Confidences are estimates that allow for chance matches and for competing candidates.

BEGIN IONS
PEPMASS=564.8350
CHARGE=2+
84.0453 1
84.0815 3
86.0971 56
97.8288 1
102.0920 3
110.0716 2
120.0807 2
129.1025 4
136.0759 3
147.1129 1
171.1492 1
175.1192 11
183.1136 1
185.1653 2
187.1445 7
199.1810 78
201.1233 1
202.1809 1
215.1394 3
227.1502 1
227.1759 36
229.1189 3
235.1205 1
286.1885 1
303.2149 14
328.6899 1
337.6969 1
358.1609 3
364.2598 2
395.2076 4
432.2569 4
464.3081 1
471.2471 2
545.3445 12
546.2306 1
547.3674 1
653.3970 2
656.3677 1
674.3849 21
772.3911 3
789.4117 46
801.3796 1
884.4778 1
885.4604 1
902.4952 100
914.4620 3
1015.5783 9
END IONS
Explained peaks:
902.4952 → y7
199.1810 → a2
86.0971 → immonium L/I
789.4117 → y6
227.1759 → b2
674.3849 → y5
303.2149 → y2
545.3445 → y4
175.1192 → y1
1015.5783 → y8
395.2076 → y6++
432.2569 → y3
229.1189 → int(ID)
358.1609 → int(IDE)
84.0815 → immonium K-NH3
772.3911 → y6-NH3
471.2471 → int(IIDE)
84.0453 → immonium E-H2O
201.1233 → int(ID-CO)
337.6969 → y5++
884.4778 → y7-H2O
656.3677 → y5-H2O
328.6899 → y5-H2O++
286.1885 → y2-NH3
Top hit: LIIDELEKR
How sure: almost certain
Modified residues: none | Share of listed intensity explained: 90% | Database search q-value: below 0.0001 | Species: Verticillium dahliae | Neutral mass: 1127.655 Da | Stretches of unproven order: none

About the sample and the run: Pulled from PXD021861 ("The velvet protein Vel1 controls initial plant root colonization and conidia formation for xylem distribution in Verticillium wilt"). The sample was sourced from Verticillium dahliae JR2. Experimental condition: strain: JR2; material: mycelium; medium: potato dextrose medium; time: 72 h growth; extract: GFP-Trap affinity pull-down. Digest: trypsin. Source instrument: Q Exactive HF. Where isotope peaks gave a fragment's charge, it was converted to its singly charged m/z.